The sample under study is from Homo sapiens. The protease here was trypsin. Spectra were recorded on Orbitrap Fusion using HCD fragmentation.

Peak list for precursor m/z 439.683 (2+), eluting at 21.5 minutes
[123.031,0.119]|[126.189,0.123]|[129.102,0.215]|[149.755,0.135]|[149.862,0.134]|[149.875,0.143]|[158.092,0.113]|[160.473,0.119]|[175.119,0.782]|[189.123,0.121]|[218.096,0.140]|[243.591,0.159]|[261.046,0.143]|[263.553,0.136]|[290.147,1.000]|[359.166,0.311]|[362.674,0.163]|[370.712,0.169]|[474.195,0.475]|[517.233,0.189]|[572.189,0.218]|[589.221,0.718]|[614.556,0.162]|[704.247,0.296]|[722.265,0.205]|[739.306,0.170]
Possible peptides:
1. RSDDDDR (firm, 99%)
Elemental formula: C31H51N13O17
Theoretical neutral mass: 877.3526 Da
Matched intensity: 62%
Bond coverage: 5 of 6
Assigned peaks: 175.119 [y1] | 290.147 [y2] | 722.265 [y6] | 359.166 [b3] | 474.195 [b4] | 589.221 [b5] | 704.247 [b6] | 158.092 [y1-NH3] | 572.189 [b5-NH3]